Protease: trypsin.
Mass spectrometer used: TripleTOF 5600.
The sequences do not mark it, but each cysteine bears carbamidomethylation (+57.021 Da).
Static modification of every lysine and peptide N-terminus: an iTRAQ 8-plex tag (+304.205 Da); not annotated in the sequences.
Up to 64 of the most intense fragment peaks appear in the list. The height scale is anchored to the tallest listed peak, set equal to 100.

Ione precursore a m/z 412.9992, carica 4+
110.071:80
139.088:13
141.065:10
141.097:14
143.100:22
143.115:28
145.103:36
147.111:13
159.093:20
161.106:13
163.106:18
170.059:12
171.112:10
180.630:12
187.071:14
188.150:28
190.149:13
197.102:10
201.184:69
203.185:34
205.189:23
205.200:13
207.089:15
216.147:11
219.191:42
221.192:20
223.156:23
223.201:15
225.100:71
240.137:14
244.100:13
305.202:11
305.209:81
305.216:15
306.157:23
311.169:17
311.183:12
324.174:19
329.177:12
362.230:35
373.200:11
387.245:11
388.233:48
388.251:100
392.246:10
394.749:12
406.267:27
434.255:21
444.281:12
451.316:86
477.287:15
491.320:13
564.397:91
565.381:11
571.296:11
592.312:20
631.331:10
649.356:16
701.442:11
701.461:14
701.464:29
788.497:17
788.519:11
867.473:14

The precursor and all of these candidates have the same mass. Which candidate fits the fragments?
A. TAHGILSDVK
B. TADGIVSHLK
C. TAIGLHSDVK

B

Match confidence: confident, 99%
Annotated peaks:
y1	451.32
y2	564.40
y3	701.46
y4	788.50
y4 2+	394.75
y5 2+	444.28
b1	406.27
b4	649.36
b4-H2O	631.33
Imm-H	110.07